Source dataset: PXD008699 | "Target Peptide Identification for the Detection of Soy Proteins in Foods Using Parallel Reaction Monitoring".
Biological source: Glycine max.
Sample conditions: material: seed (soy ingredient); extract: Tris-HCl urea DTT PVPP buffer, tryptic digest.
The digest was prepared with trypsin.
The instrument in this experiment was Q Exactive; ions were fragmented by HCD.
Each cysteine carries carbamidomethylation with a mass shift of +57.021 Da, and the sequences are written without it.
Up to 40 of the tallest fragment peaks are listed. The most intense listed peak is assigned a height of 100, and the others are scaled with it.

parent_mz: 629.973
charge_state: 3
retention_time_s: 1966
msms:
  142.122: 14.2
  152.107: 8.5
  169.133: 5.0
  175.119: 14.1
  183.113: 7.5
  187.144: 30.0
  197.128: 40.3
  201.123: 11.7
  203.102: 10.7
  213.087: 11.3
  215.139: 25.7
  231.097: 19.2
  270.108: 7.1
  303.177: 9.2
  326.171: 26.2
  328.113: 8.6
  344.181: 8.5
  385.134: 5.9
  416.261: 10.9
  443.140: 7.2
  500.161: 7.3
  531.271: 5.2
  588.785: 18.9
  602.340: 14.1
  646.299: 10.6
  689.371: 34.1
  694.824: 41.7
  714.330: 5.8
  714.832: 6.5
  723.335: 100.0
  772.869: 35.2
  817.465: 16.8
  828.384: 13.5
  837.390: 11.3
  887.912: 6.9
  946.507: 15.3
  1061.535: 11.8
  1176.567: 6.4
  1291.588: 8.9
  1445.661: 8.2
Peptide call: LTEVGPDDDEKSWLQR - 0.99
PTMs: none
Intensity explained: 92%
Cleavages seen: 15 of 15
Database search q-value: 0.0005
Fragment ions: 175.119 = y1 | 187.144 = a2 | 197.128 = b2-H2O | 203.102 = internal-TE-CO | 213.087 = internal-PD | 215.139 = b2 | 231.097 = internal-TE | 270.108 = internal-GPD | 303.177 = y2 | 326.171 = b3-H2O | 328.113 = internal-PDD | 344.181 = b3 | 385.134 = internal-GPDD | 416.261 = y3 | 443.140 = internal-PDDD | 531.271 = y8²⁺ | 588.785 = y9²⁺ | 602.340 = y4 | 646.299 = y10²⁺ | 689.371 = y5 | 694.824 = y11²⁺ | 714.330 = y12-H2O²⁺ | 714.832 = y12-H2O²⁺ M+1 | 723.335 = y12²⁺ | 772.869 = y13²⁺ | 817.465 = y6 | 828.384 = y14-H2O²⁺ | 837.390 = y14²⁺ | 887.912 = y15²⁺ | 946.507 = y7 | 1061.535 = y8 | 1176.567 = y9 | 1291.588 = y10 | 1445.661 = y12